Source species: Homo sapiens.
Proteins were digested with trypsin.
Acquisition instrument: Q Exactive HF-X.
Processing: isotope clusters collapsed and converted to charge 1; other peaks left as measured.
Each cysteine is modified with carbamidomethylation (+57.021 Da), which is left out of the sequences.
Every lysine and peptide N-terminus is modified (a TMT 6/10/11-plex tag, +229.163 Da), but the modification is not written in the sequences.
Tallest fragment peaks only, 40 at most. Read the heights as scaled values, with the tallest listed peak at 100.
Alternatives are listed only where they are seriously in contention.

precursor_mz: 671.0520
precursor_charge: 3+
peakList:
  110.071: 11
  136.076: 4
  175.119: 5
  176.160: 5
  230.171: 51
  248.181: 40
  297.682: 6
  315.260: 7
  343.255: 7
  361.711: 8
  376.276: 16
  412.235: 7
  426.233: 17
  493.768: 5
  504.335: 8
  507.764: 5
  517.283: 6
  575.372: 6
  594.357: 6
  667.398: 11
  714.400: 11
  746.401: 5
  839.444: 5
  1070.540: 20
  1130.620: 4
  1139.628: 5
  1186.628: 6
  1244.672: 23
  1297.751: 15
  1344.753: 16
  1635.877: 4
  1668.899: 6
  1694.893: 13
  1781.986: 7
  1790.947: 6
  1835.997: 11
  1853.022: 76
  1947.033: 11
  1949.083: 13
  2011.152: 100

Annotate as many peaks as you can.
2011.15 (prec), 230.17 (tag ion), 376.28 (y1), 1344.75 (b8), 1297.75 (y7), 667.40 (y3), 714.40 (b4), 504.34 (y2), 343.26 (b1), 315.26 (a1), 1668.90 (y10), 839.44 (y5), 136.08 (immonium Y), 1635.88 (b10)

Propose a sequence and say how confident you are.
IQQDTKGDYQK - almost certain

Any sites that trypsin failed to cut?
Missed sites: 1, after K6.

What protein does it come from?
Annexin A2 (ANXA2, P07355), residues 319 to 329 (other genes whose proteins hold it: 1).